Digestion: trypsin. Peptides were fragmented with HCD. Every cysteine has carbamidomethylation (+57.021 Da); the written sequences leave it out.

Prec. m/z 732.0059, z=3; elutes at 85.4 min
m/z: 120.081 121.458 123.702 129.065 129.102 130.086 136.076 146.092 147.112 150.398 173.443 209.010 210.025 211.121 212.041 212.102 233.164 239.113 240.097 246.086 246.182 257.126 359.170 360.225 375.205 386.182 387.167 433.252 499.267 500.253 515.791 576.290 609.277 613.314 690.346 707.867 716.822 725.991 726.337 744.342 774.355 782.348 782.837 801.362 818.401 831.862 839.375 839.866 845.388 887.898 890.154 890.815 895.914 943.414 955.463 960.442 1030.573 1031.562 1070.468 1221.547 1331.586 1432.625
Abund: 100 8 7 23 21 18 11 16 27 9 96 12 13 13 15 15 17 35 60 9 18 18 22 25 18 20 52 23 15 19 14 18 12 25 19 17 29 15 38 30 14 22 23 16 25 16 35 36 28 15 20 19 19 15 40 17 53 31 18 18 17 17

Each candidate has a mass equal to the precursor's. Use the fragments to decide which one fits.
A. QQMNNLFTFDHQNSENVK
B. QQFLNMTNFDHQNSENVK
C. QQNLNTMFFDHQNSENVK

It's B: QQFLNMTNFDHQNSENVK.

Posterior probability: 0.99
Fragment assignments: [(120.081, "imm. F"), (129.102, "y1-H2O"), (130.086, "y1-NH3"), (147.112, "y1"), (239.113, "b2-H2O"), (240.097, "b2-NH3"), (246.182, "y2"), (257.126, "b2"), (360.225, "y3"), (375.205, "internal FLN"), (386.182, "b3-H2O"), (387.167, "b3-NH3"), (499.267, "b4-H2O"), (500.253, "b4-NH3"), (576.290, "y5"), (609.277, "y10^2"), (613.314, "b5-H2O"), (690.346, "y6"), (716.822, "y12^2"), (725.991, "p-H2O^3"), (726.337, "p-NH3^3"), (744.342, "b6-H2O"), (782.348, "y13^2"), (801.362, "y7-NH3"), (818.401, "y7"), (839.375, "y14^2"), (845.388, "b7-H2O"), (895.914, "y15^2"), (955.463, "y8"), (960.442, "b8-NH3"), (1070.468, "y9"), (1221.547, "b10-H2O"), (1331.586, "y11"), (1432.625, "y12")]